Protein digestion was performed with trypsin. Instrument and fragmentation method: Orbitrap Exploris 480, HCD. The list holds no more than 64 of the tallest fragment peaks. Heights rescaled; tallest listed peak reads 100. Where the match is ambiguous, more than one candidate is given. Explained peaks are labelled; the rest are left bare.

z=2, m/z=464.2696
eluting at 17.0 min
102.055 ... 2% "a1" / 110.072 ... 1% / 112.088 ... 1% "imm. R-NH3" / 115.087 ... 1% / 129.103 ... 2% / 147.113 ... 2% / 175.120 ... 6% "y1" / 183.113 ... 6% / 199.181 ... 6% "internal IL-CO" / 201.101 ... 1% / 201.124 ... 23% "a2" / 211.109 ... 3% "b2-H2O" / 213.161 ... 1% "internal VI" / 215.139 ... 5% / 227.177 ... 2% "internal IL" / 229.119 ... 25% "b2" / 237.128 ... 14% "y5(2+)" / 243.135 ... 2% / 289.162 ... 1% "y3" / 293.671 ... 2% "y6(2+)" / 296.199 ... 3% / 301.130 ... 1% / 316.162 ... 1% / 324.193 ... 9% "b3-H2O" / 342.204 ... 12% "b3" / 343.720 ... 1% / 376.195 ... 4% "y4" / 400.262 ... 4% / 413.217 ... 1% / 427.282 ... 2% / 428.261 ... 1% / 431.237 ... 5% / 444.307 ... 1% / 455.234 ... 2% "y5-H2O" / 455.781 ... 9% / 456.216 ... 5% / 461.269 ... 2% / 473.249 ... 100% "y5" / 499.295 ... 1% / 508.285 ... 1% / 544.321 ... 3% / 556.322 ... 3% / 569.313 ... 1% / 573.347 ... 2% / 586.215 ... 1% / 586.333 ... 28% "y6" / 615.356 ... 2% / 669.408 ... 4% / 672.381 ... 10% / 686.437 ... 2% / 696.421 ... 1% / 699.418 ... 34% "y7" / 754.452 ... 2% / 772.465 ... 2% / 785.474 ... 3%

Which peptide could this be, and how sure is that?
EVILPSGGR, probability 0.99
Likely also present: AALGALGQAR (2+), giving y4 431.237, y5 544.321, y6 615.356, y7 672.381